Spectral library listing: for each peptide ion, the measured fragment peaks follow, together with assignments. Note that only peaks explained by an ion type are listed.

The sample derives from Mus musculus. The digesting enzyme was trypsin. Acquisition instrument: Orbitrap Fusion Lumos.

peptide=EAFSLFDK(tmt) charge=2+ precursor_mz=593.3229
120.081|100% <Imm-F>
173.092|25% <a(2)>
173.129|11% <int. SL-CO>
183.077|15% <b(2)-H2O>
183.113|5% <int. SL-H2O>
191.118|3% <int. AF-CO>
201.087|30% <b(2)>
201.124|6% <int. SL>
207.113|11% <int. FS-CO>
217.098|23% <int. FS-H2O>
219.113|2% <int. AF>
230.171|46% <intact tag>
235.108|11% <int. FS>
288.135|5% <int. AFS-H2O>
306.146|3% <int. AFS>
330.146|5% <b(3)-H2O>
348.156|5% <b(3)>
376.277|78% <y(1)>
417.178|8% <b(4)-H2O>
491.304|46% <y(2)>
638.372|76% <y(3)>
751.456|18% <y(4)>
838.488|18% <y(5)>
Confidence: 0.99

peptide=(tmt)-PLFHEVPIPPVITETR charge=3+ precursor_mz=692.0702
120.081|90% <Imm-F>
175.119|10% <y(1)>
230.171|80% <intact tag>
276.167|21% <y(2)>
362.722|54% <b(4)^2>
412.312|10% <a(2)>
427.245|45% <b(5)^2>
440.308|38% <b(2)>
456.762|17% <y(8)^2>
476.777|12% <b(6)^2>
559.382|16% <a(3)>
587.376|100% <b(3)>
619.342|18% <y(5)>
718.411|10% <y(6)>
724.435|22% <b(4)>
815.463|34% <y(7)>
853.479|32% <b(5)>
895.490|10% <y(8)-NH3>
912.516|48% <y(8)>
952.546|12% <b(6)>
1122.652|24% <y(10)>
Confidence: 0.99

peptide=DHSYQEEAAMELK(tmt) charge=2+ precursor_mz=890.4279
136.076|4% <Imm-Y>
201.087|3% <int. EA>
223.108|4% <int. SY-CO>
225.098|27% <a(2)>
230.170|30% <intact tag>
235.083|11% <b(2)-H2O>
241.082|2% <int. EE-H2O>
251.103|3% <int. SY>
253.093|100% <b(2)>
258.109|3% <int. QE>
259.093|2% <int. EE>
261.090|3% <int. ME>
272.125|2% <int. EAA>
292.129|4% <int. YQ>
322.115|29% <b(3)-H2O>
340.126|34% <b(3)>
376.276|26% <y(1)>
387.153|2% <int. QEE>
421.172|2% <int. YQE>
475.194|4% <a(4)>
485.178|9% <b(4)-H2O>
489.360|20% <y(2)>
503.188|3% <b(4)>
600.391|2% <y(3)-H2O>
613.238|2% <b(5)-H2O>
618.403|13% <y(3)>
631.248|4% <b(5)>
749.444|13% <y(4)>
760.290|4% <b(6)>
820.481|11% <y(5)>
1020.560|6% <y(7)>
1149.602|7% <y(8)>
1260.638|2% <y(9)-NH3>
1277.667|3% <y(9)>
Confidence: 0.99

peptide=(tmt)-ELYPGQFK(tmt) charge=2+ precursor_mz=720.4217
120.081|2% <Imm-F>
136.076|3% <Imm-Y>
155.082|1% <int. PG>
230.171|77% <intact tag>
283.141|15% <int. PGQ>
331.219|33% <a(1)>
359.214|100% <b(1)>
376.277|29% <y(1)>
403.244|2% <y(5)^2>
430.210|4% <int. PGQF>
444.304|26% <a(2)>
446.205|2% <int. YPGQ>
472.299|84% <b(2)>
523.347|25% <y(2)>
607.368|28% <a(3)>
633.395|1% <y(3)-H2O>
634.379|5% <y(3)-NH3>
635.363|48% <b(3)>
651.406|8% <y(3)>
691.401|2% <y(4)-NH3>
708.428|15% <y(4)>
732.417|2% <b(4)>
788.456|4% <y(5)-NH3>
789.440|4% <b(5)>
805.480|81% <y(5)>
889.502|3% <a(6)>
917.497|6% <b(6)>
968.544|11% <y(6)>
1064.567|2% <b(7)>
1081.629|5% <y(7)>
Confidence: 0.99